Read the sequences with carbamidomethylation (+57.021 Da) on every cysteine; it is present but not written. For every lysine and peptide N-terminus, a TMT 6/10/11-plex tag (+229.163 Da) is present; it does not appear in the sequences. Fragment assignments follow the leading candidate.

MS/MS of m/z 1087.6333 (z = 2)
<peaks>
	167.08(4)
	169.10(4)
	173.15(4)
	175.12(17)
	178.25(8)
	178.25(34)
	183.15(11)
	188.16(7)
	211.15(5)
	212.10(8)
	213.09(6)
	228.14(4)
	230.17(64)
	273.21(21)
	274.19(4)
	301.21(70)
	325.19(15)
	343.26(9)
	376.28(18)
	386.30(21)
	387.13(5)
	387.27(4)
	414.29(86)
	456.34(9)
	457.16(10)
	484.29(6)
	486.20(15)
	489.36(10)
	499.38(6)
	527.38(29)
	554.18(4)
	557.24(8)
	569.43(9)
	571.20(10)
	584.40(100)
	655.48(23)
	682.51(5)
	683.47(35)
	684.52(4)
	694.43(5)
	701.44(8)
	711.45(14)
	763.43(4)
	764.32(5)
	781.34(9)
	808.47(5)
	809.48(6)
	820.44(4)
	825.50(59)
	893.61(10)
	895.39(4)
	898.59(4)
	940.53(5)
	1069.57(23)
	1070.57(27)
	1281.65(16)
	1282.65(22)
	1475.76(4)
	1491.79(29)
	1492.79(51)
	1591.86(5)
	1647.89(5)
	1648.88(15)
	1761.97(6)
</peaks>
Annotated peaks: y1 +R (175.12); y2 +V (274.19); y3 +I (387.27); y6 +PIN (711.45); y7 +N (825.50); y8 +N(+0.98) (940.53); y9 +E (1069.57); y11 +PD (1281.65); y13 +PI (1491.79); y15 +GV (1647.89); b1 +A (301.21); b2 +L (414.29); b3 +I (527.38); b4 +G (584.40); b5 +V (683.47); b7 +PI (893.61); y4-NH3 (484.29); y6-NH3 (694.43); y7-NH3 (808.47); a1 (273.21); a2 (386.30); a3 (499.38); a5 (655.48); internal-PI-CO (183.15); internal-PI (211.15); internal-NP (212.10); internal-PD (213.09); internal-IN (228.14); internal-NPI (325.19); internal-PDEN(+0.98) (457.16); internal-PDEN(+0.98)N (571.20); whole tag (230.17); y9 M+1 (1070.57); y11 M+1 (1282.65); y13 M+1 (1492.79)
Best candidate: ALIGVPIPDEN(+0.98)NPINIVR
ID confidence: near certain
Molecular formula: C95[13C]4H165N24[15N]O29 | Monoisotopic mass: 2173.2310 Da | Cleavages seen: 13 of 17 | Source protein: Hydrogen:quinone oxidoreductase (Dhaf_2742, B8FWF6) | Species: Desulfitobacterium hafniense

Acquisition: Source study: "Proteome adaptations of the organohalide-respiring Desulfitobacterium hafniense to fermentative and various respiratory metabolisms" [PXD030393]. Derived from Desulfitobacterium hafniense DCB-2. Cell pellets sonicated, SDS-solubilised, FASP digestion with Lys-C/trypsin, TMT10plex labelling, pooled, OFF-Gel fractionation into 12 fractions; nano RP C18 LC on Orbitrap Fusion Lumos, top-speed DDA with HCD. Sample details: strain: DCB-2; material: cells; extract: OFF-Gel peptide fraction; fraction: 01. The enzyme used for digestion was trypsin. MS2 spectra: HCD, acquired on Orbitrap Fusion Lumos.